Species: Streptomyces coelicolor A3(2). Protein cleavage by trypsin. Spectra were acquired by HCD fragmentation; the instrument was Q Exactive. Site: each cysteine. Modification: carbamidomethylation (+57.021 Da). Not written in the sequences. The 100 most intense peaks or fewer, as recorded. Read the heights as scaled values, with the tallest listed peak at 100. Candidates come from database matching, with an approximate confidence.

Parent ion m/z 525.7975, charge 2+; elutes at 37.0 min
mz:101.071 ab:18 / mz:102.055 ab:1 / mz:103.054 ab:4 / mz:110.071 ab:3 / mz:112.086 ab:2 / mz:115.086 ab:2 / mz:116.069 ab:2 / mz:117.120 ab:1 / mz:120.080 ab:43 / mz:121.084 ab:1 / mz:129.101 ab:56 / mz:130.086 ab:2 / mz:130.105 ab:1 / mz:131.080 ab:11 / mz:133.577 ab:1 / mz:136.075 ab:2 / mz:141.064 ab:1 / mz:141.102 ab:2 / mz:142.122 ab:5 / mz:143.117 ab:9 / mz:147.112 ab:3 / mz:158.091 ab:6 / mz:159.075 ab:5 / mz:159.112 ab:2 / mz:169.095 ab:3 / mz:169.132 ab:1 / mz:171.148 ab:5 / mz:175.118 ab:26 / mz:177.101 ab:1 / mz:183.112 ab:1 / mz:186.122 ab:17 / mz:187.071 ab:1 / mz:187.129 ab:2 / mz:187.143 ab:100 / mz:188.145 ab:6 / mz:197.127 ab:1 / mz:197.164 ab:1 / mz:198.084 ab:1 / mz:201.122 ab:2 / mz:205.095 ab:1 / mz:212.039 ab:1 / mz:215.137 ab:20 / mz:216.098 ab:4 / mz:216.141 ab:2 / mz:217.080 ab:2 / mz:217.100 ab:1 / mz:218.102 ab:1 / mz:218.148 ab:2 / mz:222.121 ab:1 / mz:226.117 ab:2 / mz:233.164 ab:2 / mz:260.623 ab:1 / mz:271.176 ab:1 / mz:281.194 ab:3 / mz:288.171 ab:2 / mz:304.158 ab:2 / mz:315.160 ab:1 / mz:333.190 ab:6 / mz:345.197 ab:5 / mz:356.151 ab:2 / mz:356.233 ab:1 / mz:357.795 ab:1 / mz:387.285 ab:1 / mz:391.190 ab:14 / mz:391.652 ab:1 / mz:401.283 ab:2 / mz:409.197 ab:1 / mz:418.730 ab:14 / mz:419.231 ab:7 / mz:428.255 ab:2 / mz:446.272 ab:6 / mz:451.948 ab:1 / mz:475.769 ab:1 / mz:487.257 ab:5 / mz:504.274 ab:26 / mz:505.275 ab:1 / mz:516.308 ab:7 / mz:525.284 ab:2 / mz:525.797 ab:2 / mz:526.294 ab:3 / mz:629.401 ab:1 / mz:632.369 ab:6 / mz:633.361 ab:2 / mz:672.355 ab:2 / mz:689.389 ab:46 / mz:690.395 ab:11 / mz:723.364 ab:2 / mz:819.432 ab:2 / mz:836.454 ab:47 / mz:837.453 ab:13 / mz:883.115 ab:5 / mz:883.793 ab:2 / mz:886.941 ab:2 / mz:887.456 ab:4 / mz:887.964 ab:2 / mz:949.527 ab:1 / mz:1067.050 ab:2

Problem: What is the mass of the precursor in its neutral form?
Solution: 1049.580 Da, calculated as (m/z − 1.00728) × 2.

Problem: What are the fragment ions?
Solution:
| m/z | ion |
|---|---|
| 175.118 | y1+ |
| 304.158 | y2+ |
| 391.190 | y3+ |
| 504.274 | y4+ |
| 632.369 | y5+ |
| 689.389 | y6+ |
| 345.197 | y6++ |
| 836.454 | y7+ |
| 418.730 | y7++ |
| 215.137 | b2+ |
| 158.091 | y1-NH3+ |
| 672.355 | y6-NH3+ |
| 819.432 | y7-NH3+ |
| 197.127 | b2-H2O+ |
| 187.143 | a2+ |
| 525.797 | precursor++ |
| 177.101 | FG-CO internal |
| 183.112 | IS-H2O internal |
| 186.122 | GK internal |
| 201.122 | IS internal |
| 205.095 | FG internal |
| 217.080 | SE internal |
| 333.190 | FGK internal |
| 446.272 | LFGK internal |
| 102.055 | imm E |
| 112.086 | imm R-NH3 |
| 120.080 | imm F |
| 121.084 | imm F isotope |
| 188.145 | a2+ isotope |
| 216.141 | b2+ isotope |
| 419.231 | y7++ isotope |
| 505.275 | y4+ isotope |
| 526.294 | precursor++ isotope |
| 690.395 | y6+ isotope |
| 837.453 | y7+ isotope |

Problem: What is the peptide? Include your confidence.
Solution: TLFGKISER - firm, 99%

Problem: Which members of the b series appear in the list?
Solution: b2.